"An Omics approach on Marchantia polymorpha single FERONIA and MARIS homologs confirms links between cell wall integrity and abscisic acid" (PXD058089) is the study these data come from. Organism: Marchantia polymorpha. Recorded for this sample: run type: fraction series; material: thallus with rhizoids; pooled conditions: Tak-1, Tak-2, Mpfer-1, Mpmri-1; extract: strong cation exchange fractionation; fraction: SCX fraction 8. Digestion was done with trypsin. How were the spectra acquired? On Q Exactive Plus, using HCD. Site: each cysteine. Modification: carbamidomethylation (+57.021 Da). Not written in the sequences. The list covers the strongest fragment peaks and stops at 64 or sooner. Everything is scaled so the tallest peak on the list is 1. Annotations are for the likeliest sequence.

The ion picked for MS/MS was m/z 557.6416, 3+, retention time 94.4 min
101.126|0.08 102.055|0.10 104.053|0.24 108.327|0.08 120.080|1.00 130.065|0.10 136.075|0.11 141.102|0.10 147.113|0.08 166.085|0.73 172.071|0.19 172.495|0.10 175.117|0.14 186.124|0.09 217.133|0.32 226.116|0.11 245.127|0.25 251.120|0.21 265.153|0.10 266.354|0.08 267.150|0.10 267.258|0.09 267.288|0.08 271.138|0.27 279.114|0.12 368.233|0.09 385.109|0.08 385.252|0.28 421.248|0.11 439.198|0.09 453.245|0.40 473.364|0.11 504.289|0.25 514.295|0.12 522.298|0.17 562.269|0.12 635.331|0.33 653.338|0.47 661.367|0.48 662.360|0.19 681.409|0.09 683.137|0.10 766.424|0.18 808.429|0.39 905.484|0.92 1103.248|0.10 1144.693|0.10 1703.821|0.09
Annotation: {"102.055": "immonium E", "104.053": "immonium M", "120.080": "immonium F", "175.117": "y1", "217.133": "int(MI-CO)", "245.127": "int(MI)", "368.233": "y3-NH3", "385.252": "y3", "421.248": "b4", "453.245": "y7++", "504.289": "b5-H2O", "514.295": "y4", "522.298": "b5", "635.331": "b6-H2O", "653.338": "b6", "661.367": "y5", "766.424": "b7", "808.429": "y6", "905.484": "y7"}
Ranking:
- HGILTMIPFFEPIR (50%)
- HGIITMIPFFEPIR (50%)
I/L variants: identical fragment masses.